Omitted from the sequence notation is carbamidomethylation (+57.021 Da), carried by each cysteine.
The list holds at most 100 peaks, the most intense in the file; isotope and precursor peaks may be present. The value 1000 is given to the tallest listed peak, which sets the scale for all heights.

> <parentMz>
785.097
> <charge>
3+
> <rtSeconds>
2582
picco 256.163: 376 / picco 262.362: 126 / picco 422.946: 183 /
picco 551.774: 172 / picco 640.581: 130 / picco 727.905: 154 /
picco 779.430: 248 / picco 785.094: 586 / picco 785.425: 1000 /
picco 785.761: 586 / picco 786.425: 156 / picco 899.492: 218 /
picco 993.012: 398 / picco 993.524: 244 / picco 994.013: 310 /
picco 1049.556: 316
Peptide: GVVIGHVLEREQHPNADKLNK
Confidence in the match: 0.60
Matched peaks:
b3	256.163
precursor+++	785.094
precursor+++ M+1	785.425
precursor+++ M+2	785.761
y8	899.492
y17++	993.012
y18++	1049.556

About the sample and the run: The sample originates from Bacillus atrophaeus ATCC 9372. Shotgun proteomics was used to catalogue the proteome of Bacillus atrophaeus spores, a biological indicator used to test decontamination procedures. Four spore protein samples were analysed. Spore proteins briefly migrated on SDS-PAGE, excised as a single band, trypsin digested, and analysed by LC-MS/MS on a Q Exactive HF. Sample conditions: strain: ATCC 9372; material: spores; extract: SDS-PAGE single band, trypsin digest. Cleavage enzyme: trypsin. The mass spectrometer used for acquisition was Q Exactive HF.